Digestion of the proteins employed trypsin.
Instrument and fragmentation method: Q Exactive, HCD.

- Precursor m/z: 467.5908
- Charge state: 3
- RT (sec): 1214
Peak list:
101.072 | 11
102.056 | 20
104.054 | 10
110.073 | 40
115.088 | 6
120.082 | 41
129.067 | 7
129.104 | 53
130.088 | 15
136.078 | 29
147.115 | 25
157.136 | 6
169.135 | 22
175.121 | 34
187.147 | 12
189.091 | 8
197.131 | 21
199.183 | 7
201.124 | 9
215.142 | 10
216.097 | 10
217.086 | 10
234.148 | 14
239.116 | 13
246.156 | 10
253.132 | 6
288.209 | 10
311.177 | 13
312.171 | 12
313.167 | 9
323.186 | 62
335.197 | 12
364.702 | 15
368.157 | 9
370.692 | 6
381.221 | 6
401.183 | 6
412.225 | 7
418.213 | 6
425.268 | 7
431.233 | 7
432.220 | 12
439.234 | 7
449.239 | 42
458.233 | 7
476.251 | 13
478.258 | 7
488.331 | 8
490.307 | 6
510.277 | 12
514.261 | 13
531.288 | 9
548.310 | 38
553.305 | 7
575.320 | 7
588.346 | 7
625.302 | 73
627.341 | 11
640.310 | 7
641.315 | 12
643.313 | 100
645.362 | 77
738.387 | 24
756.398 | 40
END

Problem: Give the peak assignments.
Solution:
mz,ion
147.115,y1
234.148,y2
335.197,y3
449.239,y4
548.310,y5
645.362,y6
323.186,y6 2+
643.313,b5
756.398,b6
129.104,y1-H2O
130.088,y1-NH3
431.233,y4-H2O
531.288,y5-NH3
510.277,b4-H2O
625.302,b5-H2O
738.387,b6-H2O
102.056,a1
215.142,a2
169.135,internal PV-CO
189.091,internal TS
197.131,internal PV
311.177,internal PVN
401.183,internal RED
412.225,internal PVNT

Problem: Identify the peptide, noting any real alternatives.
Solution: EIREDLPVNTSK
Assignment confidence: 99%
Could also be: none

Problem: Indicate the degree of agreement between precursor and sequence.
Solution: The calculated value is m/z 467.5842, and the resulting error is +14.2 ppm.

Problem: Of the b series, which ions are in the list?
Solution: b5 and b6.

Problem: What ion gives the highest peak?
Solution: The m/z 643.313 peak is b5, meaning the first 5 residues (EIRED), charge 1+.